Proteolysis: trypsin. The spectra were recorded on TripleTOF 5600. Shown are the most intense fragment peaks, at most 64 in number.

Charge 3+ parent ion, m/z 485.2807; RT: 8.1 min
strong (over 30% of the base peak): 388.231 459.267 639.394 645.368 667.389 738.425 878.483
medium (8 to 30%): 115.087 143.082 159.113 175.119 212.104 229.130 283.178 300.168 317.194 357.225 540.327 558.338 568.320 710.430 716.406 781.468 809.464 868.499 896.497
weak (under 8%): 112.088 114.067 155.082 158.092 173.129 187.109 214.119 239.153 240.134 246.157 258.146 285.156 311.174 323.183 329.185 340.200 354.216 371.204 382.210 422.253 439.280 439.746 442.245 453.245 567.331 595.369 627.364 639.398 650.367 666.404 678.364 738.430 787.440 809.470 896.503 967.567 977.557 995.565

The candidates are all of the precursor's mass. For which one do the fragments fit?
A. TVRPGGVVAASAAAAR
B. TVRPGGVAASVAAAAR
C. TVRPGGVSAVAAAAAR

B, TVRPGGVAASVAAAAR. Matched b and y ion counts: 11 for A, 18 for B and 11 for C.

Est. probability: 99%
Matched peaks: 112.088 = Imm-R-17, 115.087 = int(AA-28), 143.082 = int(AA), 155.082 = int(PG), 158.092 = y1-17, 159.113 = int(SV-28), 173.129 = a2, 175.119 = y1, 187.109 = int(SV), 212.104 = int(PGG), 214.119 = int(GGV), 229.130 = y2-17, 240.134 = int(ASV-18), 246.157 = y2, 258.146 = int(ASV), 285.156 = int(GGVA), 300.168 = y3-17, 311.174 = int(PGGV), 317.194 = y3, 323.183 = y7^2+, 329.185 = int(VAAS), 340.200 = b3-17, 357.225 = b3, 371.204 = y4-17, 382.210 = int(PGGVA), 388.231 = y4, 439.746 = b10-18^2+, 442.245 = y5-17, 453.245 = int(PGGVAA), 459.267 = y5, 540.327 = a6, 558.338 = y6, 568.320 = b6, 627.364 = y14^2+, 639.394 = a7, 645.368 = y7, 650.367 = b7-17, 667.389 = b7, 710.430 = a8, 716.406 = y8, 738.425 = b8, 781.468 = a9, 787.440 = y9, 809.464 = b9, 868.499 = y10-18, 878.483 = b10-18, 896.497 = b10, 967.567 = a11, 977.557 = b11-18, 995.565 = b11